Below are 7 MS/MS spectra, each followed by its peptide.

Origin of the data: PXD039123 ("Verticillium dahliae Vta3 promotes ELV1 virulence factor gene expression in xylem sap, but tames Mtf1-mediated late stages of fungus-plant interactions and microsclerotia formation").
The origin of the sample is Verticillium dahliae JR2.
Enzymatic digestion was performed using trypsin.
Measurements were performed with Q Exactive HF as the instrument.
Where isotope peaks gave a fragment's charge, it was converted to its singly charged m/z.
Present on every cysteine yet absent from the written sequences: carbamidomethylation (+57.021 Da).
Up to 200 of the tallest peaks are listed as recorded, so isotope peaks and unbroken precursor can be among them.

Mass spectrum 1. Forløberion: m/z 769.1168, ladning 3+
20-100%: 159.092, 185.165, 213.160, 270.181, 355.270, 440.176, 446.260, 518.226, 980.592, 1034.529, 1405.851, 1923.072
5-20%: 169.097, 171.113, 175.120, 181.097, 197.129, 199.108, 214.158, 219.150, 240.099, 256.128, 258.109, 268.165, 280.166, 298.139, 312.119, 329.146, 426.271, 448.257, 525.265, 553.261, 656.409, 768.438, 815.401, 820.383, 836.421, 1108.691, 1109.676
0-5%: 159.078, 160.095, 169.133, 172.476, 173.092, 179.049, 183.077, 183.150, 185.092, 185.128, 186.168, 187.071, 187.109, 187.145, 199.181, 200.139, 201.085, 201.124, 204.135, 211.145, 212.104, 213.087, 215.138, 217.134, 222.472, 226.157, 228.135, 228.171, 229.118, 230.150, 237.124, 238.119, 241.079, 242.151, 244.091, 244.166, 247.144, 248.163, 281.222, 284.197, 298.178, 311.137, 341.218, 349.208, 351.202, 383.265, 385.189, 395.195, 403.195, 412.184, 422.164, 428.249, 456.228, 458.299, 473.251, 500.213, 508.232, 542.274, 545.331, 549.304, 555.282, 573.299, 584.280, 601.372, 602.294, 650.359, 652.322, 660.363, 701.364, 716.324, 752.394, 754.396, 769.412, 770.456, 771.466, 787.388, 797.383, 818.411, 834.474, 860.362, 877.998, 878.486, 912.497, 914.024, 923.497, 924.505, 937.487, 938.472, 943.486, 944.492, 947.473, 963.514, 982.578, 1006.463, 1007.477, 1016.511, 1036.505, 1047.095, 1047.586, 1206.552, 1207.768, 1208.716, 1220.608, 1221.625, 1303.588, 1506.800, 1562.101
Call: VLGLPASFDPTVKPLNPSALLR 90%
Calculated monoisotopic mass: 2304.3206 Da; Precursor neutral mass: 2304.329 Da
Assignments: b3 (270.181); y9 (980.592); y13 (1405.851); a2 (185.165); y18 (1923.072); b2 (213.160); internal PASFD (518.226); a4 (355.270); internal PA (169.097); y10 (1108.691); y6 (656.409); y1 (175.120); internal PAS (256.128); internal LG (171.113); internal PTV-H2O (280.166); internal PT (199.108); internal PTVK (426.271); internal GLP (268.165); internal PT-H2O (181.097); internal PTV (298.178); internal LGL (284.197); internal LN (228.135); internal TV (201.124); internal LN-CO (200.139); internal LP-CO (183.150); internal VK (228.171); b4 (383.265); y20++ (1047.095); internal PASF (403.195); internal AS (159.078); internal PS (185.092); internal PAS-H2O (238.119); a2 13C (186.168); internal LP (211.145); internal AL (185.128); internal KP (226.157); y16++ (877.998); internal NP (212.104); y11 (1207.768); y15++ (834.474); internal DP (213.087)

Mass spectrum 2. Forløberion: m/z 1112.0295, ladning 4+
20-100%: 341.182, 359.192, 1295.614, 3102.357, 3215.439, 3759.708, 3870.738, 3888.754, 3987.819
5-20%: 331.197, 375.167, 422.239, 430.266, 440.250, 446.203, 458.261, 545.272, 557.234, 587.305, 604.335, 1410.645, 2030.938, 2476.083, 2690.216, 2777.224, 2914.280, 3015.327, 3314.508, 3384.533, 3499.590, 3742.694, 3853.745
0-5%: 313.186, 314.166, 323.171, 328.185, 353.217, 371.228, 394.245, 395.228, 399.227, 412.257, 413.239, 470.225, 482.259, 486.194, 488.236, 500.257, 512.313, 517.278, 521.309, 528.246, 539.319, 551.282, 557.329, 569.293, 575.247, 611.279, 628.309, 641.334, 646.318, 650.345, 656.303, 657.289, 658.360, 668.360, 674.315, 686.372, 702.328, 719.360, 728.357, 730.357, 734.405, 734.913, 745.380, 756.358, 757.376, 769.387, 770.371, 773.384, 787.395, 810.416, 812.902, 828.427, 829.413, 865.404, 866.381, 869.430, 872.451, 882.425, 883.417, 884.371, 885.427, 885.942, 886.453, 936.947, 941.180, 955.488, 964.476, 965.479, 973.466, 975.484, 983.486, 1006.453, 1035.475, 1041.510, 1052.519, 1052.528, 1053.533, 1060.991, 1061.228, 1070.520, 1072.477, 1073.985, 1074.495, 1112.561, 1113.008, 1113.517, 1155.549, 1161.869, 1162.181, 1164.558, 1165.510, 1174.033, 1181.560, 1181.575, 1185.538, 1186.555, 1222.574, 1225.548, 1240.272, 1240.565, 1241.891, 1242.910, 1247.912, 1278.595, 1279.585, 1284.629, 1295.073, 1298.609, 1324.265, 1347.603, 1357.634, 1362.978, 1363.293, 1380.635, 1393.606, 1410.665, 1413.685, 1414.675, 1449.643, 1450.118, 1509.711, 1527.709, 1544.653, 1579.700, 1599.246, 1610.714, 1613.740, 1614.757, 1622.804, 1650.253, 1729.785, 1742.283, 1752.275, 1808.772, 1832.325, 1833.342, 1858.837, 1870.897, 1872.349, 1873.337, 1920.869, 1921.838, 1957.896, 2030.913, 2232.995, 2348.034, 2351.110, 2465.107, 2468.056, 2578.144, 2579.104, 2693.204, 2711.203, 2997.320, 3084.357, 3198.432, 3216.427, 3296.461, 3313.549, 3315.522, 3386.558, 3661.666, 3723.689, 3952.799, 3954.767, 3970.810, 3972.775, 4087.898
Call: VSTAVVEPYNAVLSTHSTIENSDCTFLVDNEAVYDICRR 99%
Calculated monoisotopic mass: 4444.0951 Da; Protein's organism: Verticillium dahliae; Precursor neutral mass: 4444.089 Da
Assignments: y32 (3759.708); y27 (3215.439); y10 (1295.614); y26 (3102.357); b4 (359.192); y33-H2O (3870.738); b4-H2O (341.182); y33 (3888.754); y34 (3987.819); b5 (458.261); y23 (2777.224); y28 (3314.508); y24 (2914.280); y32-NH3 (3742.694); y16 (2030.938); y25 (3015.327); y30 (3499.590); b5-H2O (440.250); internal PYNA (446.203); y4 (604.335); internal PYN (375.167); internal PYNAV (545.272); a4 (331.197); a5 (430.266); y11 (1410.645); y22 (2690.216); y20 (2476.083); y4-NH3 (587.305); y8 (1052.528); y27-NH3 (3198.432); y26-H2O (3084.357); y12 (1509.711); b6 (557.329); y27 13C (3216.427); internal TAVV (371.228); y13 (1622.804); b6-H2O (539.319); y9 (1181.575); internal VVE (328.185); y19++ (1174.033); y34-NH3 (3970.810); b7 (686.372); y21++ (1295.073); y18 (2232.995); y28-H2O (3296.461); y27+++ (1072.477); y28 13C (3315.522); y14++ (885.427); b7-H2O (668.360); y5 (719.360); y25-H2O (2997.320); y5-NH3 (702.328); y10-NH3 (1278.595); y23-NH3++ (1380.635); y6-NH3 (865.404); y15 (1870.897); y35+++ (1362.978); y27-H2O++ (1599.246); b17-H2O++ (869.430); y6 (882.425); y11-NH3 (1393.606); y9-NH3 (1164.558); y7-NH3 (964.476); y8 13C (1053.533); y19-NH3++ (1165.510); b20-NH3++ (1041.510)

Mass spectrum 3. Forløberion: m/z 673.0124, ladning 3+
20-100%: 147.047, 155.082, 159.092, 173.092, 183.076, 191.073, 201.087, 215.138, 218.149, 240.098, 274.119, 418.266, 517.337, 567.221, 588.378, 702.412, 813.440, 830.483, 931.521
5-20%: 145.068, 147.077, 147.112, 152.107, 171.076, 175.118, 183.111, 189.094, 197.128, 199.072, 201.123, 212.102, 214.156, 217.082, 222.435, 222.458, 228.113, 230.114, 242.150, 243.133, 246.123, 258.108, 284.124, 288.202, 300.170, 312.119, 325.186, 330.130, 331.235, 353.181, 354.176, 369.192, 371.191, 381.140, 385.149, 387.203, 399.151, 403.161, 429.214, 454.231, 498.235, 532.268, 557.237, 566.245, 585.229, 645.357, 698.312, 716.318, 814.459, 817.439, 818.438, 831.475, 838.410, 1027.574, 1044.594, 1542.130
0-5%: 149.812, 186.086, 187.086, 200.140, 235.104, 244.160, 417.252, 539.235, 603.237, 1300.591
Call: EAESWLEQLTQNAVSIAK 99%
Calculated monoisotopic mass: 2016.0164 Da; Protein's organism: Verticillium dahliae; Precursor neutral mass: 2016.015 Da
Assignments: y4 (418.266); y9 (931.521); y7 (702.412); y2 (218.149); Imm-W (159.092); y5 (517.337); internal SW (274.119); a2 (173.092); y8 (830.483); y6 (588.378); b2-H2O (183.076); b2 (201.087); internal EQ-H2O (240.098); y8-NH3 (813.440); internal LT (215.138); internal LE (243.133); internal EQ (258.108); b6-H2O (698.312); y3 (331.235); y1 (147.112); internal LEQ (371.191); b3-H2O (312.119); internal LT-H2O (197.128); b5-H2O (585.229); y10 (1044.594); internal TQ (230.114); b4-H2O (399.151); internal ES-H2O (199.072); b3 (330.130); internal SW-CO (246.123); y2-NH3 (201.123); internal QL-CO (214.156); internal ESW-H2O (385.149); internal QL (242.150); internal WLE (429.214); internal ES (217.082); y10-NH3 (1027.574); internal SWL (387.203); b6 (716.318); internal ESW (403.161); internal LEQ-H2O (353.181); internal SWL-H2O (369.192); internal TQ-H2O (212.102); internal WL (300.170); b5 (603.237); internal NA (186.086); y2-H2O (200.140)

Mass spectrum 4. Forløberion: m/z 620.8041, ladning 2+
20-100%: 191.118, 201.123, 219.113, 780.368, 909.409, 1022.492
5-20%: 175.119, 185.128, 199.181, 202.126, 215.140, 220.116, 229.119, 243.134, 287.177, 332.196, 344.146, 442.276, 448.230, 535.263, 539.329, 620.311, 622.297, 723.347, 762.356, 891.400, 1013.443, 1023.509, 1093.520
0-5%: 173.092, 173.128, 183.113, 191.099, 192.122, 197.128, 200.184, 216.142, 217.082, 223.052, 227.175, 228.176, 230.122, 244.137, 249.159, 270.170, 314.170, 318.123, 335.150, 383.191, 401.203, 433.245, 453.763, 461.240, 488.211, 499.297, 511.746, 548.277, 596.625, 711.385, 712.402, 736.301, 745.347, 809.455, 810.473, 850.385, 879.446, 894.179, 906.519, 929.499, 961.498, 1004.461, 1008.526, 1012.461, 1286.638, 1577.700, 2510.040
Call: FAIEGTSSICR 99%
Calculated monoisotopic mass: 1239.5918 Da; Protein's organism: Verticillium dahliae; Precursor neutral mass: 1239.594 Da
Assignments: y7 (780.368); y8 (909.409); b2 (219.113); internal SI (201.123); a2 (191.118); y9 (1022.492); internal IE (243.134); y8-H2O (891.400); y6 (723.347); internal IE-CO (215.140); b3 (332.196); y1 (175.119); y4 (535.263); internal AI (185.128); b2 13C (220.116); y7-H2O (762.356); y10 (1093.520); internal SI 13C (202.126); y3 (448.230); b4 (461.240); internal SI-CO (173.128); y2-NH3 (318.123); y2 (335.150); internal IEGT (401.203); internal SI-H2O (183.113); internal IE 13C (244.137); a2 13C (192.122); internal AIE (314.170); a4 (433.245); y9++ (511.746); internal IE-CO 13C (216.142)

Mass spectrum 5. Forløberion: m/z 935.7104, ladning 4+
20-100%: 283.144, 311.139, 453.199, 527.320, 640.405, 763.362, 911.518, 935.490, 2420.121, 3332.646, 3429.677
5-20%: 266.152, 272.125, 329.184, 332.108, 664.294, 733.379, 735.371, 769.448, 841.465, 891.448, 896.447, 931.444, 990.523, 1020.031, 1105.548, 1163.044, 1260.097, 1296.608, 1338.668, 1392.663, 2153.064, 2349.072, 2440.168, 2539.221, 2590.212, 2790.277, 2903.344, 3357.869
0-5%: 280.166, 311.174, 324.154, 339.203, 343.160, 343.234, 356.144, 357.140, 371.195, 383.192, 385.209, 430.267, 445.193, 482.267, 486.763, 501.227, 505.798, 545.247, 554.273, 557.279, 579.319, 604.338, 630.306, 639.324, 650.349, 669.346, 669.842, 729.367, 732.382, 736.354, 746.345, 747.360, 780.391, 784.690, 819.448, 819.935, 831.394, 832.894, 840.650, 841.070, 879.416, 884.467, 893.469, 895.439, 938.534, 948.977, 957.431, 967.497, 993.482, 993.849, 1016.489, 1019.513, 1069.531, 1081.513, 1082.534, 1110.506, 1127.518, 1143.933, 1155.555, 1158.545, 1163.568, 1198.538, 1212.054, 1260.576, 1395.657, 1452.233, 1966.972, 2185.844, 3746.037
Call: YFPPEEPNVKVDTADAAEEAREAEAVAAELPSVPK 90%
Calculated monoisotopic mass: 3738.8265 Da; Protein's organism: Verticillium dahliae; Precursor neutral mass: 3738.812 Da
Assignments: a2 (283.144); y5 (527.320); y33 (3429.677); y9 (911.518); b2 (311.139); y32 (3332.646); y6 (640.405); internal PPEE (453.199); y21 (2153.064); y7 (769.448); y25 (2539.221); y24 (2440.168); internal AAE (272.125); precursor-NH3++++ (931.444); internal PPEEPN (664.294); y19 (1966.972); y3 (343.234); y20++ (1019.513); internal PNV (311.174); internal PPE (324.154); internal AAEL (385.209); y16++ (819.448); internal PEE (356.144); internal AEAV (371.195); y4 (430.267); y10++ (505.798)

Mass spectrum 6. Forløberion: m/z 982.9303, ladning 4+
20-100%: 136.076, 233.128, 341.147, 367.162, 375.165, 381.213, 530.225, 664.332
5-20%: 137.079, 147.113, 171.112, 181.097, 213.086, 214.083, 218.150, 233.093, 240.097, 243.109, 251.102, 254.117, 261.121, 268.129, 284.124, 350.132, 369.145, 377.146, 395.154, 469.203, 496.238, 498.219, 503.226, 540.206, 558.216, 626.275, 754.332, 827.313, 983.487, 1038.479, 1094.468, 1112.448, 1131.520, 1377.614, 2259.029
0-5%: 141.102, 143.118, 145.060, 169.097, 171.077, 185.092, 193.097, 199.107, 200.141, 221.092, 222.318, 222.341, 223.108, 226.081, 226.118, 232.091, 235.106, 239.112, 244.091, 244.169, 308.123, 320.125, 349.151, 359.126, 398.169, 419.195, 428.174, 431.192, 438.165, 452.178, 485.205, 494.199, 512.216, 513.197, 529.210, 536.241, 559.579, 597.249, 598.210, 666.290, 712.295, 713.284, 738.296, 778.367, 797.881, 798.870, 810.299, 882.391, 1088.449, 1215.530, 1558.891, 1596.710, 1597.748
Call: YSSGYPTSPDQQQDDPYNQYGSQQRPYNPADYAK 90%
Calculated monoisotopic mass: 3927.6885 Da; Precursor neutral mass: 3927.692 Da
Assignments: Imm-Y (136.076); y3 (381.213); internal PDQ (341.147); y6 (664.332); internal PYN (375.165); a4 (367.162); a5 (530.225); y2 (218.150); y1 (147.113); internal PAD (284.124); b2 (251.102); b4 (395.154); b4-H2O (377.146); internal PTSPD (498.219); b5 (558.216); y4 (496.238); b2-H2O (233.093); internal PDQQ (469.203); b5-H2O (540.206); Imm-Y 13C (137.079); internal ADY (350.132); internal PTSPDQ (626.275); y9 (1038.479); internal SSG-H2O (214.083); internal PYNQ (503.226); internal QYG (349.151); internal SGY (308.123); b3-H2O (320.125); a2 (223.108); internal SPDQ (428.174); y14++ (797.881); internal SSG (232.091); internal NPAD (398.169); y7 (778.367); internal PYNQY (666.290); b7-H2O (738.296)

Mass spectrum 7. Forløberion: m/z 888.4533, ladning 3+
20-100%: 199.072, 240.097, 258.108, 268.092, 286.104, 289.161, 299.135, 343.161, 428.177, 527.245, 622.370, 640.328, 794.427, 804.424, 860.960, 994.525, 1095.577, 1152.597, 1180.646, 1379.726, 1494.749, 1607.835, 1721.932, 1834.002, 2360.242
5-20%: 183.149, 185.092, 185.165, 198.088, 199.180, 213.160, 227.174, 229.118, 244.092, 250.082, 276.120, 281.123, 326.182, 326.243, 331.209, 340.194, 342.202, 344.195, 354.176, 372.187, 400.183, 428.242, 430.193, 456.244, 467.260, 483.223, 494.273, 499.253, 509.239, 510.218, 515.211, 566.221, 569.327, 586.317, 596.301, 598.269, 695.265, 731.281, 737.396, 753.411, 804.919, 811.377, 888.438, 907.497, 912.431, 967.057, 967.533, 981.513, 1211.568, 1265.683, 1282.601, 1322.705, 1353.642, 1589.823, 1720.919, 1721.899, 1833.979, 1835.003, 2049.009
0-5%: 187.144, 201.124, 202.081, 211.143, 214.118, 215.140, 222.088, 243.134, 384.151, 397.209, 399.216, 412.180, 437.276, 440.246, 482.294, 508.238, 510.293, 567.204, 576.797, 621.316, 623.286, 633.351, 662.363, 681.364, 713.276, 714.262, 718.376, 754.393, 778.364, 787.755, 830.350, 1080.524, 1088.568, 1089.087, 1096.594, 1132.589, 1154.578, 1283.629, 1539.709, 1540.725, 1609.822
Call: [Acetyl]-SSSPSNEVLILDGGLGTSLGDKYGVR 99%
Calculated monoisotopic mass: 2662.3450 Da; Protein's organism: Verticillium dahliae; Precursor neutral mass: 2662.338 Da
Assignments: y14 (1379.726); y15 (1494.749); y11 (1152.597); b3-H2O (286.104); internal PSNE (428.177); y18 (1834.002); y16 (1607.835); internal PSNEV (527.245); internal PSNEVL (640.328); y5 (622.370); y9 (994.525); b2-H2O (199.072); y16++ (804.424); internal PSN (299.135); internal NEV (343.161); y23 (2360.242); y17 13C (1721.932); y10 (1095.577); y17++ (860.960); y4 (494.273); internal SP (185.092); internal NEVL (456.244); y16++ 13C (804.919); y3 (331.209); y8 (907.497); y16-H2O (1589.823); internal PSN-H2O (281.123); b7 (731.281); internal VL (213.160); y13 (1322.705); internal NE (244.092); y17 (1720.919); internal LI-CO (199.180); internal VLI (326.243); y12 (1265.683); internal EVL (342.202); a3 (276.120); internal LI (227.174); internal VL-CO (185.165); internal SNEV (430.193); y18 13C (1835.003); internal EV (229.118); y6 (737.396); internal SL (201.124); y21++ (1088.568); y11++ (576.797); b7-NH3 (714.262); internal SN (202.081); b7-H2O (713.276); y14-H2O++ (681.364); y12++ (633.351); b8 (830.350)